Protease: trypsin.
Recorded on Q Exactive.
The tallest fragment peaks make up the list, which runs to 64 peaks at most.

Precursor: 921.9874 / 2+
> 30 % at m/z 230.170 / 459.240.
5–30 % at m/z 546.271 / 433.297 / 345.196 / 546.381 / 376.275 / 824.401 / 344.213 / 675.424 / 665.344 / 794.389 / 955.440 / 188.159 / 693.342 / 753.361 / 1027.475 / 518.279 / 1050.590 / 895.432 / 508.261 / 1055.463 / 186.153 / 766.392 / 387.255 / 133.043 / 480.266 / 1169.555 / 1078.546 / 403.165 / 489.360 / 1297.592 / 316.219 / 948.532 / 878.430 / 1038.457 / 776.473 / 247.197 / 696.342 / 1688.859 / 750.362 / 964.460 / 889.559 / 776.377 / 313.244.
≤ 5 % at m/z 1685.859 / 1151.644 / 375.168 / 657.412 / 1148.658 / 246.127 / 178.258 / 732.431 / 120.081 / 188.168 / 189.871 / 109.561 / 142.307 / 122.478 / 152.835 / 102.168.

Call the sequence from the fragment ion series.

At charge 2+, a precursor m/z of 921.9874 gives a neutral mass of 1841.960 Da.

We read the y series from the C-terminus, starting from water plus a proton (19.018):
y1 376.275: +357.257 = K(+229.16)
y2 433.297: +57.022 = G
y3 546.381: +113.084 = L/I
y4 675.424: +129.043 = E
y6 948.532: +273.108 = possibly C(+57.02) + L/I, or S + W (order not shown)
Taking the last y ion from MH+ leaves 894.44 = a stretch that the mass alone does not identify

b series, read from the N-terminus, starting from a proton (1.007):
b1 344.213: +343.206 = N with the terminal +229.16
b2 459.240: +115.027 = D
b3 546.271: +87.031 = S
b4 693.342: +147.071 = F
b5 794.389: +101.047 = T
b6 895.432: +101.043 = T
b7 1055.463: +160.031 = C(+57.02)
b9 1297.592: +242.129 = possibly E + L/I (order not shown)
From the last b ion up to MH+ less water: 527.36 = a stretch that the mass alone does not identify

From b 1055.463, y 675.424 and the neutral mass: 113.09 = L/I

The assignment is (tmt)-NDSFTTC(cam)IELGK(tmt), and calculation gives its mass as 1841.960 Da. Caveat: nothing in these steps tells L from I.

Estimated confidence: 99%
Peak assignments:
| m/z | ion |
|---|---|
| 376.275 | y1 +K(tmt) |
| 433.297 | y2 +G |
| 546.381 | y3 +L |
| 675.424 | y4 +E |
| 948.532 | y6 +C(cam)I |
| 344.213 | b1 +(tmt)-N |
| 459.240 | b2 +D |
| 546.271 | b3 +S |
| 693.342 | b4 +F |
| 794.389 | b5 +T |
| 895.432 | b6 +T |
| 1055.463 | b7 +C(cam) |
| 1297.592 | b9 +IE |
| 657.412 | y4-18 |
| 776.377 | b5-18 |
| 316.219 | a1 |
| 518.279 | a3 |
| 665.344 | a4 |
| 766.392 | a5 |
| 1027.475 | a7 |
| 375.168 | int TC(cam)I |
| 403.165 | int C(cam)IE |
| 120.081 | immonium F |
| 133.043 | immonium C(cam) |
| 230.170 | cleaved tag |